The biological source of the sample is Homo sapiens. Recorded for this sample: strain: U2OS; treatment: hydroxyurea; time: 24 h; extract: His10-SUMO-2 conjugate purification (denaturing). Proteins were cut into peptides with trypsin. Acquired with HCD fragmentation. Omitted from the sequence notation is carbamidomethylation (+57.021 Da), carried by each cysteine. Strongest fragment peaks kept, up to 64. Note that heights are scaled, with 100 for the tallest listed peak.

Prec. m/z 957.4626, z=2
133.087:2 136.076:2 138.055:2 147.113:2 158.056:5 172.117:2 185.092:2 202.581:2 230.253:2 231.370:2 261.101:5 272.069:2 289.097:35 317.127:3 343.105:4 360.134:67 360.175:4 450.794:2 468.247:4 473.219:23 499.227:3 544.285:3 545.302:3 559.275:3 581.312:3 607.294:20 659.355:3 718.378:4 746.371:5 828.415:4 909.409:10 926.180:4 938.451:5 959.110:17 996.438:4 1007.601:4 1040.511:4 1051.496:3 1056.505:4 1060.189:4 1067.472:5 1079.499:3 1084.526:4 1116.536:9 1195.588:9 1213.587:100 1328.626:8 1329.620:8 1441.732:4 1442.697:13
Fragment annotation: y_11 (1213.587), b_3 (360.134), b_2 (289.097), b_4 (473.219), y_11++ (607.294), y_10 (1116.536), y_12 13C (1329.620), y_12 (1328.626), b_1 (158.056), a_2 (261.101), b_3-NH3 (343.105), y_4 (468.247), Imm-Y (136.076), y_1 (147.113), b_2-NH3 (272.069)
Candidates, best first: {"(+43.01)-NMAILDPPDADHLYSAK": "99%"}
Modified residues: carbamylation on the N-terminus; Chemical formula: C83H128N22O28S; Theoretical neutral mass: 1912.8989 Da; Bonds covered: 9 of 16; From protein: Cell division cycle and apoptosis regulator protein 1 (CCAR1, Q8IX12); Taxon: Homo sapiens; Precursor neutral mass: 1912.911 Da